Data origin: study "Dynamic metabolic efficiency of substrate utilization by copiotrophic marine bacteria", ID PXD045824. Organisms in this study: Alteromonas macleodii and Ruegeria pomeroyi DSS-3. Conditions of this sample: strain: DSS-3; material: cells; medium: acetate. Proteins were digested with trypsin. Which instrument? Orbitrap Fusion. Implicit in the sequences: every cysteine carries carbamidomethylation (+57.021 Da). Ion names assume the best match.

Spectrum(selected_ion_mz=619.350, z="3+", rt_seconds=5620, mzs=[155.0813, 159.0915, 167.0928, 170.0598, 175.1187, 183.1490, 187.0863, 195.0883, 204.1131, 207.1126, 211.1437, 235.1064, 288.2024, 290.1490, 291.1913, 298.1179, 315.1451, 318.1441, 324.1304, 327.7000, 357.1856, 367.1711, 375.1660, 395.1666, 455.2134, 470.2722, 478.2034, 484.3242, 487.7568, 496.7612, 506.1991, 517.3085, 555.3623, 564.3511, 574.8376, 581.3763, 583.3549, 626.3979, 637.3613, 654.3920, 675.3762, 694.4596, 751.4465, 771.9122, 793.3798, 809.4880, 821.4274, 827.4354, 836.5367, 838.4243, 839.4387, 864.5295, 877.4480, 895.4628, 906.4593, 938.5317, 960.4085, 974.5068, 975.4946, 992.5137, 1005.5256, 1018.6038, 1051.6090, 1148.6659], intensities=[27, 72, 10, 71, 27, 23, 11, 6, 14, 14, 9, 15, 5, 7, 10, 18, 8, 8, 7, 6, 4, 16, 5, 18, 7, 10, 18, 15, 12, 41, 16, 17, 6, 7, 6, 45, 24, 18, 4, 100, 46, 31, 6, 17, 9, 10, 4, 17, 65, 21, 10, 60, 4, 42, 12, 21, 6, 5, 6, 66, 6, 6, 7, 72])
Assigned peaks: y1 +R = 175.1187; y2 +L = 288.2024; y5 +GAT = 517.3085; y7 +GT = 675.3762; y9 +GY = 895.4628; y10 +P = 992.5137; y10++ = 496.7612; b3 +RAE = 357.1856; b4 +L = 470.2722; b5 +L = 583.3549; b6 +A = 654.3920; b6++ = 327.7000; b7 +P = 751.4465; b8 +L = 864.5295; b10 +PG = 1018.6038; y9-H2O = 877.4480; y10-H2O = 974.5068; y10-NH3 = 975.4946; y10-H2O++ = 487.7568; a5 = 555.3623; a6 = 626.3979; a8 = 836.5367; internal PGY = 318.1441; internal PGYG = 375.1660
Candidate: RAELLAPLPGYGTGATLR (99%)
Modified residues: none; Molecular formula: C83H138N24O24; Share of listed intensity explained: 45%; Bond coverage: 12 of 17; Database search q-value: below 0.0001; Source protein: Hydrogenobyrinate a,c-diamide synthase (cobB, Q5LPH6); Position in protein: 370-387; Organism: Ruegeria pomeroyi; Observed mass: 1855.028 Da; Residues the ladder does not order: R1-E3, G12-T13, G14-T16
Probably co-isolated: WQAEGHPIEDLPPVIR (3+), giving b2 = 315.1451; y4 = 484.3242; y5 = 581.3763; y6 = 694.4596; y7 = 809.4880; y8 = 938.5317; y9 = 1051.6090; y10 = 1148.6659